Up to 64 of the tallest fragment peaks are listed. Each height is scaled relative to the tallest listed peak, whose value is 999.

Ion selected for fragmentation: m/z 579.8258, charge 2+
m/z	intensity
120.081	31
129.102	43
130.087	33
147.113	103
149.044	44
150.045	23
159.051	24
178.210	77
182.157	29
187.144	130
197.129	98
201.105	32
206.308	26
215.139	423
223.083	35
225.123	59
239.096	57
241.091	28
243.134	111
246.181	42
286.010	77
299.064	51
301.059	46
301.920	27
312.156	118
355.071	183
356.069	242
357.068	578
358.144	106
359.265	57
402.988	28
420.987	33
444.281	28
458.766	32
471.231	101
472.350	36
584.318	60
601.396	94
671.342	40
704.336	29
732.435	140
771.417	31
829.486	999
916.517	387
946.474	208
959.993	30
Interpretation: ELSPMEILVK
Confidence: firm, 99%
Chemical formula: C52H91N11O16S
Monoisotopic mass: 1157.6366 Da
Precursor mass error: +0.4 ppm
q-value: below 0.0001
Residues whose order the peaks leave open: E1-L2
Matched peaks: [(147.113, "y(1) +K"), (246.181, "y(2) +V"), (359.265, "y(3) +L"), (472.350, "y(4) +I"), (601.396, "y(5) +E"), (732.435, "y(6) +M"), (829.486, "y(7) +P"), (916.517, "y(8) +S"), (458.766, "y(8)++"), (243.134, "b(2) +EL"), (129.102, "y(1)-H2O"), (130.087, "y(1)-NH3"), (225.123, "b(2)-H2O"), (312.156, "b(3)-H2O"), (215.139, "a(2)"), (358.144, "int. PME"), (471.231, "int. PMEI")]

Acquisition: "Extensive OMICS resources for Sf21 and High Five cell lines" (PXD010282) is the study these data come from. Organisms in this study: Spodoptera frugiperda and Trichoplusia ni. Sample details: strain: High Five; material: cells; extract: tryptic peptides, high pH reversed-phase prefractionated; method: MaxQuant Andromeda peak list, HCD FTMS. The digestion used trypsin. Charge deconvolution was applied to those fragments whose charge was readable.